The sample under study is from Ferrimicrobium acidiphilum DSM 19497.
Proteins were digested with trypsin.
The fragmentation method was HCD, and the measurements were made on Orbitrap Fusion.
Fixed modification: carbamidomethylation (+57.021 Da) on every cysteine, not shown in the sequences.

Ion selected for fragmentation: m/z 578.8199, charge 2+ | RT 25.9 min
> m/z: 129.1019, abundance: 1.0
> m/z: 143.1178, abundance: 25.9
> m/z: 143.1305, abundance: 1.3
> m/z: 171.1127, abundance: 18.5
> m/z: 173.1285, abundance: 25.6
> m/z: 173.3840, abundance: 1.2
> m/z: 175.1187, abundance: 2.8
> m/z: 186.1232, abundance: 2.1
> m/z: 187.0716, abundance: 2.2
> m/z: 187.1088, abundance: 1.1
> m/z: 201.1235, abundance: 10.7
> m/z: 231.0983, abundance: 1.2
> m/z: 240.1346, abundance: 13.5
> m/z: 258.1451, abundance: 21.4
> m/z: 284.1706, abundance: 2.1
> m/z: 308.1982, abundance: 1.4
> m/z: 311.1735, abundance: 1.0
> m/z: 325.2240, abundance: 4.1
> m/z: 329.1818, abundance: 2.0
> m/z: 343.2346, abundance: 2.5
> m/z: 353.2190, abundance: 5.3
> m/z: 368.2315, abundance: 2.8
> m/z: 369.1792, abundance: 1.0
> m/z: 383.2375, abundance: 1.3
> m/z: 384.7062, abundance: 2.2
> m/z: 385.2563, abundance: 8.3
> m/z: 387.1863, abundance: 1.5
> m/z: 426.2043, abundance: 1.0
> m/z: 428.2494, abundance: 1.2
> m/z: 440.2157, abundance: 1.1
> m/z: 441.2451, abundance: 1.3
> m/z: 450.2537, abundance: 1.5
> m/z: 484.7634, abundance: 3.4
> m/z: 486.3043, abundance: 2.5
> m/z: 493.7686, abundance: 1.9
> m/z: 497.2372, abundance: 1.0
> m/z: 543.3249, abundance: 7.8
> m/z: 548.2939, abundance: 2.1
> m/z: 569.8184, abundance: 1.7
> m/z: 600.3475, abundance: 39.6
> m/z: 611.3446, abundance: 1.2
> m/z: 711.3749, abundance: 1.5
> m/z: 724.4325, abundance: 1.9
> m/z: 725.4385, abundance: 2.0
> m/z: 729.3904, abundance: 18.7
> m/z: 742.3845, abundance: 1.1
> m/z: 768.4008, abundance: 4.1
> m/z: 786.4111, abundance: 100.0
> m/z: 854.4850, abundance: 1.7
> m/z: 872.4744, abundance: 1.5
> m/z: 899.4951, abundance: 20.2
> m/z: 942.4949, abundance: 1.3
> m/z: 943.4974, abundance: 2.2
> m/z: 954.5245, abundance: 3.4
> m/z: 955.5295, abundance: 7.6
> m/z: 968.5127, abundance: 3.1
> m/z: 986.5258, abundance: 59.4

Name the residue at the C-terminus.
Arginine, written R.

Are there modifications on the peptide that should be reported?
No, none to report.

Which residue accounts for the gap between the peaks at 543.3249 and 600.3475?
Delta = 57.0226; match: glycine (G) (residue mass 57.0215).

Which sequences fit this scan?
AVSLGEGGTPLR
Posterior probability: 99%
Alternative assignments: nothing close

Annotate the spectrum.
175.12	y(1)
385.26	y(3)
486.30	y(4)
543.32	y(5)
600.35	y(6)
729.39	y(7)
786.41	y(8)
899.50	y(9)
450.25	y(9) 2+
986.53	y(10)
493.77	y(10) 2+
171.11	b(2)
258.15	b(3)
428.25	b(5)
368.23	y(3)-NH3
711.37	y(7)-H2O
768.40	y(8)-H2O
384.71	y(8)-H2O 2+
441.25	y(9)-H2O 2+
968.51	y(10)-H2O
484.76	y(10)-H2O 2+
240.13	b(3)-H2O
353.22	b(4)-H2O
143.12	a(2)
569.82	precursor-H2O 2+
173.13	SL-CO internal
187.07	GE internal
187.11	VS internal
201.12	SL internal
387.19	SLGE internal

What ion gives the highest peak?
It is y(8) at m/z 786.4111: the last 8 residues (GEGGTPLR), charge 1+.

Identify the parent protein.
Threonine synthase (thrC, A0A0D8FX78), residues 25 to 36.